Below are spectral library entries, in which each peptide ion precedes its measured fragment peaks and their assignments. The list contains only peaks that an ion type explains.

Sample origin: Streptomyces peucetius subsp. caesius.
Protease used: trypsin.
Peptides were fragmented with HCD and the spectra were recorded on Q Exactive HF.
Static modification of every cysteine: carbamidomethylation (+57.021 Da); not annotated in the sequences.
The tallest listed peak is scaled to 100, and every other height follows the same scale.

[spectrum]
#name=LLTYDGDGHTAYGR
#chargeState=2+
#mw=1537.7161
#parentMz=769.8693
# m/z (Th),norm. int.,annotation
110.0719,27,H immonium
136.0760,41,Y immonium
158.0930,12,y1-NH3
173.0929,20,int(TA)
175.1193,89,y1
187.1447,13,int(LT-CO)
199.1807,100,a2
215.1396,23,int(LT)
227.1755,78,b2
232.1409,26,y2
279.0975,15,int(YD)
310.2131,24,b3-H2O
328.2235,18,b3
380.1464,15,int(TYD)
395.2049,23,y3
466.2421,24,y4
524.7300,14,y10++
567.2917,31,y5
606.2574,25,y11++
647.7759,12,y12-H2O++
656.7801,27,y12++
704.3480,24,y6
761.3638,69,y7
876.4064,12,y8
933.4196,65,y9
1048.4414,68,y10
1312.5557,45,y12
ID confidence: very strong